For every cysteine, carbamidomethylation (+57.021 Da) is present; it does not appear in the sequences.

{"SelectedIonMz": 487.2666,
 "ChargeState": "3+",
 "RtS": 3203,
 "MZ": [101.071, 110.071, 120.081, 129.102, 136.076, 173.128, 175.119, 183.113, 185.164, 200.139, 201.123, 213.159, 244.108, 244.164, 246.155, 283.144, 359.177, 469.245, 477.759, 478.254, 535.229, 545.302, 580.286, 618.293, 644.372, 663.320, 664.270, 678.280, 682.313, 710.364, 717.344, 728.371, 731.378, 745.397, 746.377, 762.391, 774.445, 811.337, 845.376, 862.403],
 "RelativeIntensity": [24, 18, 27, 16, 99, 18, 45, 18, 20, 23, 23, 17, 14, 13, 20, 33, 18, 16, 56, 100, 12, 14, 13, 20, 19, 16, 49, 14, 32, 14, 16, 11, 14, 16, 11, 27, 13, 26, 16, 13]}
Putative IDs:
  RPYYHVVLADAR - 99%
Molecular formula: C67H102N20O17; Calculated mass: 1458.7732 Da; Bonds covered: 6 of 11; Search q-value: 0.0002
Labelled peaks: 110.071 -> immonium H, 136.076 -> immonium Y, 175.119 -> y1, 246.155 -> y2, 359.177 -> b5^2+, 545.302 -> y5, 580.286 -> b4, 644.372 -> y6, 717.344 -> b5

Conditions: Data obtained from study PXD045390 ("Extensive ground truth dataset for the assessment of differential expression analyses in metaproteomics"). enzyme=trypsin. Instrument and fragmentation method: Orbitrap Exploris 480, HCD.